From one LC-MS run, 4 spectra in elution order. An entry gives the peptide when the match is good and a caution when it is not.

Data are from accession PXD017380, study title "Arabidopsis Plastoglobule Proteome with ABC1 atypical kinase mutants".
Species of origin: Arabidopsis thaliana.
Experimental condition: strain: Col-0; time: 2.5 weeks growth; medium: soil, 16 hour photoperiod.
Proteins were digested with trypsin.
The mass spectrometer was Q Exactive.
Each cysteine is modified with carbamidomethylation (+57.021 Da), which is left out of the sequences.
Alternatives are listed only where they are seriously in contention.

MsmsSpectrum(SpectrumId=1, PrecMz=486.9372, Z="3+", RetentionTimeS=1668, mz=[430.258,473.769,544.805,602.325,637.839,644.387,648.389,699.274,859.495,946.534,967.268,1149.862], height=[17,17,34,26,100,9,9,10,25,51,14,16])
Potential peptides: {"AIADAASKSEINLR": "very likely"}
Mass error: +4.1 ppm
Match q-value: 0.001
Specificity: one end was not made by the enzyme
Order not shown by the fragments: A1-I2, K8-R14
Annotated peaks:
m/z 859.495: y7
m/z 430.258: y7(2+)
m/z 946.534: y8
m/z 473.769: y8(2+)
m/z 544.805: y10(2+)
m/z 602.325: y11(2+)
m/z 637.839: y12(2+)

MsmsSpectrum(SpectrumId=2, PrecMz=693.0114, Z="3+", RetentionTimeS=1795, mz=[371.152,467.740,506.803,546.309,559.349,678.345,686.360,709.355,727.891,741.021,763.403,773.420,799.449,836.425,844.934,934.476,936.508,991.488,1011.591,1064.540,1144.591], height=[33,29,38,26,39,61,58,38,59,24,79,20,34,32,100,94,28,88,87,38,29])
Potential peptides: {"SETAYAVYQQHLSNRPVN": "very likely"}
Mass error: +4.8 ppm
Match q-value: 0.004
Specificity: one end was not made by the enzyme
Order not shown by the fragments: S1-A4, Y8-Q10, S13-N18
Annotated peaks:
m/z 686.360: y6
m/z 799.449: y7
m/z 936.508: y8
m/z 678.345: y11(2+)
m/z 727.891: y12(2+)
m/z 763.403: y13(2+)
m/z 844.934: y14(2+)
m/z 836.425: y14-NH3(2+)
m/z 371.152: b4-H2O

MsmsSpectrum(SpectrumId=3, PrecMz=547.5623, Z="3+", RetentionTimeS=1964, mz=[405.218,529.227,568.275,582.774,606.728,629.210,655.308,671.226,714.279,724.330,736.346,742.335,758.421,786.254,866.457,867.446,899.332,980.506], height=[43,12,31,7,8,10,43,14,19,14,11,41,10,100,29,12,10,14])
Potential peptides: {"APSEDFDLSSYNSGK + an aluminium ion in place of three protons (+23.958 Da) (site open)": "toss-up"}
Annotated peaks:
m/z 568.275: y5
m/z 655.308: y6
m/z 742.335: y7
m/z 671.226: b6
m/z 786.254: b7
m/z 899.332: b8
m/z 724.330: y7-H2O

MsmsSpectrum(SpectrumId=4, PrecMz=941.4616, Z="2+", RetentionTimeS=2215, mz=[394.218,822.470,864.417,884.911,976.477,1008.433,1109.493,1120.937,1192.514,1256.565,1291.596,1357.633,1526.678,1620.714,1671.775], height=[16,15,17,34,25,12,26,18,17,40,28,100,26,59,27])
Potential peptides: {"LPGGSITFTCESW(diox)VAPK": "long shot", "LPGGSLTFTCESW(diox)VAPK": "long shot"}
Mass alone cannot separate the I and L versions.
Annotated peaks, taking the likeliest candidate:
m/z 1008.433: y8
m/z 1109.493: y9
m/z 1256.565: y10
m/z 1357.633: y11
m/z 1671.775: y15
m/z 884.911: y16(2+)
m/z 1620.714: b15-H2O